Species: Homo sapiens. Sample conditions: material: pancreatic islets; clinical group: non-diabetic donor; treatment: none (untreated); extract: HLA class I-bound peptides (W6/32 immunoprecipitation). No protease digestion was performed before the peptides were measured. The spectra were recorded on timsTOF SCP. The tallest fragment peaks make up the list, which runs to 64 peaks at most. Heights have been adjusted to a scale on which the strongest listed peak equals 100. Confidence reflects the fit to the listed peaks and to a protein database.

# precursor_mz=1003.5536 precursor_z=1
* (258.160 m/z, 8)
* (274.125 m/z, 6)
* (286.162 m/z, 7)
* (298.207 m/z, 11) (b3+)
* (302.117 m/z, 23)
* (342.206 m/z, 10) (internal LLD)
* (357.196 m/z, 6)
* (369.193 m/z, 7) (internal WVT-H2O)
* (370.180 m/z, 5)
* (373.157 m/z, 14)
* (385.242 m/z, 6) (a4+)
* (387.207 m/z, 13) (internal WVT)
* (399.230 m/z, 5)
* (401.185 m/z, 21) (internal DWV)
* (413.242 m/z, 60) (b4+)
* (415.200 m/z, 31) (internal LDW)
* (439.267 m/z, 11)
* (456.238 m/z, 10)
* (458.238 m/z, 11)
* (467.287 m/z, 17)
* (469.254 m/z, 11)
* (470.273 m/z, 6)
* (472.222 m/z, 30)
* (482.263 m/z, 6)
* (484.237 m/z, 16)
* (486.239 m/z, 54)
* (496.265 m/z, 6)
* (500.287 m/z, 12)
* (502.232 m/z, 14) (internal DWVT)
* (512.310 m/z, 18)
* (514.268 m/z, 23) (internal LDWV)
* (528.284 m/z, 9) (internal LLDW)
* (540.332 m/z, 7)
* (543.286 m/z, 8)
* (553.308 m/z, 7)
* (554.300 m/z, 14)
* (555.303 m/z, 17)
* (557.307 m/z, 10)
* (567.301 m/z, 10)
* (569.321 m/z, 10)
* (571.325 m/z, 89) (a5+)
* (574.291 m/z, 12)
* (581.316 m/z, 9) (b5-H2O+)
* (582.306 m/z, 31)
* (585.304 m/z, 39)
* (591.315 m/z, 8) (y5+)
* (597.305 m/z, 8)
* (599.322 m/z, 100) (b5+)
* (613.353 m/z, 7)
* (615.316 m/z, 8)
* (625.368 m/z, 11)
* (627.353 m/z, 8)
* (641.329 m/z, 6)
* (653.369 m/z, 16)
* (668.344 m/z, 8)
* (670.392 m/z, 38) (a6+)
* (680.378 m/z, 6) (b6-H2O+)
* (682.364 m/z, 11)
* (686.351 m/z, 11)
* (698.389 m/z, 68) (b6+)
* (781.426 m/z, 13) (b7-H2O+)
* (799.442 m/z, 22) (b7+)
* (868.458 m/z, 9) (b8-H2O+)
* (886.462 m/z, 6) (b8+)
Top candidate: ALLDWVTSV (0.99)
Calculated monoisotopic mass: 1002.5386 Da | Matched intensity: 51% | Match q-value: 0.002 | Source protein: Microtubule-actin cross-linking factor 1, isoforms 1/2/3/4/5 (MACF1, Q9UPN3) | Residues: 3754-3762 | Species: Homo sapiens | Measured neutral mass: 1002.546 Da | Order taken from the database: A1-L3